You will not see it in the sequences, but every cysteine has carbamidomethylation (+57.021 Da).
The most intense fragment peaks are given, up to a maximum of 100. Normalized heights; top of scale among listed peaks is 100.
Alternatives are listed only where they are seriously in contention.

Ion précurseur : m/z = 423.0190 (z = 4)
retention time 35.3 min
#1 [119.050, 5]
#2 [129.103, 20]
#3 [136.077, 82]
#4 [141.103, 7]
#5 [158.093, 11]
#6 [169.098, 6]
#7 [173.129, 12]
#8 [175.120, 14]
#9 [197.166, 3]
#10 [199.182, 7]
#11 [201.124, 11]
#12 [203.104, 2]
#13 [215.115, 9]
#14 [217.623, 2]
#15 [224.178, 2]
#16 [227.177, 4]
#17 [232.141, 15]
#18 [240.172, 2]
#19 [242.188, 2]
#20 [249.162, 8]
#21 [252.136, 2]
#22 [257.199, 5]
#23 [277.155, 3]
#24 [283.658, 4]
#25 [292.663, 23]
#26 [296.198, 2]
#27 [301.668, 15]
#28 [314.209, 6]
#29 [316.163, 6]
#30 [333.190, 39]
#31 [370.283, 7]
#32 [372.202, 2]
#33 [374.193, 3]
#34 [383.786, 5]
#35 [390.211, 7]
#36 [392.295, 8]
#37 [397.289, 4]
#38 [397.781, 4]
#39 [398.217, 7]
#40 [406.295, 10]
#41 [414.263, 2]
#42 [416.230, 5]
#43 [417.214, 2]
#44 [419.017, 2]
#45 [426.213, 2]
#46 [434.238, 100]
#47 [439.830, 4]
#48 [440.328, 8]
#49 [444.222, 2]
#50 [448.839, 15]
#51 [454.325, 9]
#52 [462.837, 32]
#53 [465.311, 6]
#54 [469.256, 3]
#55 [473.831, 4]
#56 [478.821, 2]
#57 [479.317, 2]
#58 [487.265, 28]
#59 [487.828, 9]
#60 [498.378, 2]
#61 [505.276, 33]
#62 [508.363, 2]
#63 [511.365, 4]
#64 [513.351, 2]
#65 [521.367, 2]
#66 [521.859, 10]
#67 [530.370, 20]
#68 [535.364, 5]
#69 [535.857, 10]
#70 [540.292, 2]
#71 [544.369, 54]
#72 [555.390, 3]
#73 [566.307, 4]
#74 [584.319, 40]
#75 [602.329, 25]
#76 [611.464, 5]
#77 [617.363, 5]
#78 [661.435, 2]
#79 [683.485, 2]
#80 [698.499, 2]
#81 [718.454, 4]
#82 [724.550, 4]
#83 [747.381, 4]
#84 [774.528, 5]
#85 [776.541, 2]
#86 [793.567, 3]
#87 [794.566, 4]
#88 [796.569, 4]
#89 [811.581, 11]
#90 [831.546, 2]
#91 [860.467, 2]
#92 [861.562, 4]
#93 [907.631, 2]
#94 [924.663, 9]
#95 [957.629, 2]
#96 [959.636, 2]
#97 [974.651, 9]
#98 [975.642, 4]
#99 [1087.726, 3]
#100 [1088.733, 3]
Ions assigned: 175.120 -> y(1) +R, 232.141 -> y(2) +G, 333.190 -> y(3) +T, 434.238 -> y(4) +T, 217.623 -> y(4)(2+), 505.276 -> y(5) +A, 602.329 -> y(6) +P, 301.668 -> y(6)(2+), 257.199 -> b(2) +KK, 129.103 -> b(2)(2+), 370.283 -> b(3) +L, 498.378 -> b(4) +K, 611.464 -> b(5) +L, 698.499 -> b(6) +S, 811.581 -> b(7) +I, 406.295 -> b(7)(2+), 924.663 -> b(8) +L, 462.837 -> b(8)(2+), 1087.726 -> b(9) +Y, 544.369 -> b(9)(2+), 158.093 -> y(1)-NH3, 215.115 -> y(2)-NH3, 316.163 -> y(3)-NH3, 416.230 -> y(4)-H2O, 417.214 -> y(4)-NH3, 487.265 -> y(5)-H2O, 584.319 -> y(6)-H2O, 292.663 -> y(6)-H2O(2+), 747.381 -> y(7)-H2O, 374.193 -> y(7)-H2O(2+), 860.467 -> y(8)-H2O, 240.172 -> b(2)-NH3, 793.567 -> b(7)-H2O, 397.289 -> b(7)-H2O(2+), 397.781 -> b(7)-NH3(2+), 454.325 -> b(8)-NH3(2+), 535.364 -> b(9)-H2O(2+), 535.857 -> b(9)-NH3(2+), 141.103 -> int. PA-CO, 169.098 -> int. PA, 173.129 -> int. LS-CO, 199.182 -> int. IL-CO, 201.124 -> int. LS, 203.104 -> int. TT, 227.177 -> int. IL, 242.188 -> int. KL, 249.162 -> int. LY-CO, 277.155 -> int. LY, 296.198 -> int. LSI-H2O, 314.209 -> int. LSI, 136.077 -> immonium Y, 1088.733 -> b(9) 13C
Hits:
* KKLKLSILYPATTGR	firm, 99%
Modifications: none; Chemical formula: C78H137N21O20; Theoretical neutral mass: 1688.0349 Da; Precursor mass error: +7.1 ppm; Cleavages seen: 13 of 14; Protein's organism: Homo sapiens; Precursor neutral mass: 1688.047 Da; Order taken from the database: none

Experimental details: The biological source of the sample is Homo sapiens. Precursors were fragmented using HCD.